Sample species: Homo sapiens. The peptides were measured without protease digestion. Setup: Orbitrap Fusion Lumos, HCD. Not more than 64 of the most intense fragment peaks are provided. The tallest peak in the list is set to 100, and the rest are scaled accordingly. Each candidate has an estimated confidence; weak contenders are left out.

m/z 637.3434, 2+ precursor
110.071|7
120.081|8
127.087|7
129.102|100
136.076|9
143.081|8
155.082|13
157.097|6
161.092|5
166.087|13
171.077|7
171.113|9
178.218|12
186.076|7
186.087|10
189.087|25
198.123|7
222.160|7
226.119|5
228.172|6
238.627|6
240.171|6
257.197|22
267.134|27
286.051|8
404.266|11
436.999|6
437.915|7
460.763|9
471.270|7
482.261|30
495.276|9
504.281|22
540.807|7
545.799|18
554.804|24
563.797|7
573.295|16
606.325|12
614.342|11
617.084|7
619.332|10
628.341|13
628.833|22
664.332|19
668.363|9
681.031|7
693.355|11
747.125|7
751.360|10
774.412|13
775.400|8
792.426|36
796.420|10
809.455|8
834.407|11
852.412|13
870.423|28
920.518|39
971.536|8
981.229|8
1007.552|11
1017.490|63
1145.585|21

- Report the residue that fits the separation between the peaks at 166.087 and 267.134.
  The gap comes to 101.047. The residue that fits is threonine (T), residue mass 101.048.

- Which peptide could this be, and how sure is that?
  KKFSDSVKSTF
Estimated probability: 99%

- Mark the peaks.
  - F immonium, 120.081
- internal ST-CO, 161.092
- y1+, 166.087
- internal ST-H2O, 171.077
- internal ST, 189.087
- internal VK, 228.172
- b2-NH3+, 240.171
- b2+, 257.197
- y2+, 267.134
- b3+, 404.266
- b8++, 460.763
- y4+, 482.261
- b9-H2O++, 495.276
- b9++, 504.281
- b10-H2O++, 545.799
- b10++, 554.804
- y10++, 573.295
- b5+, 606.325
- p-H2O++, 628.341
- p-NH3++, 628.833
- y6+, 668.363
- b6+, 693.355
- b7-H2O+, 774.412
- b7-NH3+, 775.400
- b7+, 792.426
- y8-H2O+, 852.412
- y8+, 870.423
- b8+, 920.518
- b9+, 1007.552
- y9+, 1017.490
- y10+, 1145.585

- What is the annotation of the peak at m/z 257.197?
  The ion observed at m/z 257.197 is b2+. It represents the first 2 residues (KK), charge 1+.

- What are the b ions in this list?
  b2, b3, b5, b6, b7, b8, b9 and b10.